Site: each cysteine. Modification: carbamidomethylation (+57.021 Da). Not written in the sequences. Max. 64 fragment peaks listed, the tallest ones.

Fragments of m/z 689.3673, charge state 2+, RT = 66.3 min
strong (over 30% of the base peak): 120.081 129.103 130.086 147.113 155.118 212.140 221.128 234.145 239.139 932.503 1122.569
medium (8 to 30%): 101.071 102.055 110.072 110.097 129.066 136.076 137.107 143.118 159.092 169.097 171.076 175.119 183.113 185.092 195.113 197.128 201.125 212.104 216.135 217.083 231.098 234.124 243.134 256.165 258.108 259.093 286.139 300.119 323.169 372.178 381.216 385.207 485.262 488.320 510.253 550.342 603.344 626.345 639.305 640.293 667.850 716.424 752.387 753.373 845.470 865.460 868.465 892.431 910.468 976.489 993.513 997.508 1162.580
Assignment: (+26)-TKEQILEEFSK [probable, 85%]; or other [outside chance, 15%]
Calculated monoisotopic mass: 1376.7187 Da | Error: +0.9 ppm | Protein's organism: Homo sapiens | Observed mass: 1376.720 Da | Stretches of unproven order: T1-K2
Interpreted peaks:
- 101.071: imm Q
- 102.055: imm E
- 120.081: imm F
- 129.103: y1-H2O
- 130.086: y1-NH3
- 147.113: y1
- 216.135: y2-H2O
- 234.145: y2
- 239.139: b2-NH3
- 256.165: b2
- 372.178: LEE internal
- 381.216: y3
- 385.207: b3
- 485.262: ILEE internal
- 510.253: y4
- 626.345: b5
- 639.305: y5
- 752.387: y6
- 865.460: y7
- 868.465: b7
- 976.489: y8-NH3
- 993.513: y8
- 997.508: b8
- 1122.569: y9

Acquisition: Organisms in this study: Escherichia coli and Homo sapiens. Sample conditions: strain: HEK-293; material: cells; method: Q Exactive, data-dependent HCD, unlabeled. Digestion was done with trypsin. Spectra were acquired by HCD fragmentation.